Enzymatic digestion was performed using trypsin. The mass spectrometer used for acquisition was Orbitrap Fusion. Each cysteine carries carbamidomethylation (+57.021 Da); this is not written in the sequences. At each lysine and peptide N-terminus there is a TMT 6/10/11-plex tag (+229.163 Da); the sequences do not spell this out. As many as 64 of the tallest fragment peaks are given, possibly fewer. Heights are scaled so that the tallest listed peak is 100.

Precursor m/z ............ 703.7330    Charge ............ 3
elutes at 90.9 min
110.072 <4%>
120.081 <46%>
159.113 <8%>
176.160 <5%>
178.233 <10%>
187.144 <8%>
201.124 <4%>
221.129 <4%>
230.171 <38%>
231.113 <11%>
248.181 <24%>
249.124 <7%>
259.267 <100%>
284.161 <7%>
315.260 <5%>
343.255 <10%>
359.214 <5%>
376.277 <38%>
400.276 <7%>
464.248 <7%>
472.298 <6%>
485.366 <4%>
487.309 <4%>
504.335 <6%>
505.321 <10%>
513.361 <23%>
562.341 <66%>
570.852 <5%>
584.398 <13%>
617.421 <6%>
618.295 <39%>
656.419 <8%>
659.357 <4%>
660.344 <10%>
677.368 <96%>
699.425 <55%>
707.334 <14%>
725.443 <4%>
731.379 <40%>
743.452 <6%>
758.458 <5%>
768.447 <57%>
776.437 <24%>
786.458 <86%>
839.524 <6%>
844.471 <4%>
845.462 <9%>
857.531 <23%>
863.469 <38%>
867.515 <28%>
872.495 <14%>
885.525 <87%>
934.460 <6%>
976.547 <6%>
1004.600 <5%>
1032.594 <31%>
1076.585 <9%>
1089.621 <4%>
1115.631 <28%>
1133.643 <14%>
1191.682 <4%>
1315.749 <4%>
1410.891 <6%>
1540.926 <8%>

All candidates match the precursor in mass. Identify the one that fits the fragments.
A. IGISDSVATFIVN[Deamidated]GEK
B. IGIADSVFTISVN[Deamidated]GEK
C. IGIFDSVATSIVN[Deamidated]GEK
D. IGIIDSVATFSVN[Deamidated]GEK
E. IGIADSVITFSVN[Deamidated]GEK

Answer: B
How many b and y ions does each candidate match? 8 for A, 16 for B, 11 for C, 9 for D and 13 for E.

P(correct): 0.99
Ions assigned: 376.277 [y1 +K], 505.321 [y2 +E], 562.341 [y3 +G], 677.368 [y4 +N[Deamidated]], 776.437 [y5 +V], 863.469 [y6 +S], 976.547 [y7 +I], 343.255 [b1 +I], 400.276 [b2 +G], 513.361 [b3 +I], 584.398 [b4 +A], 699.425 [b5 +D], 786.458 [b6 +S], 885.525 [b7 +V], 1032.594 [b8 +F], 1133.643 [b9 +T], 487.309 [y2-18], 659.357 [y4-18], 660.344 [y4-17], 845.462 [y6-18], 768.447 [b6-18], 867.515 [b7-18], 1115.631 [b9-18], 1315.749 [b11-18], 315.260 [a1], 485.366 [a3], 758.458 [a6], 857.531 [a7], 1004.600 [a8], 201.124 [internal IS], 221.129 [internal FT-28], 231.113 [internal FT-18], 249.124 [internal FT], 120.081 [imm. F], 230.171 [intact tag]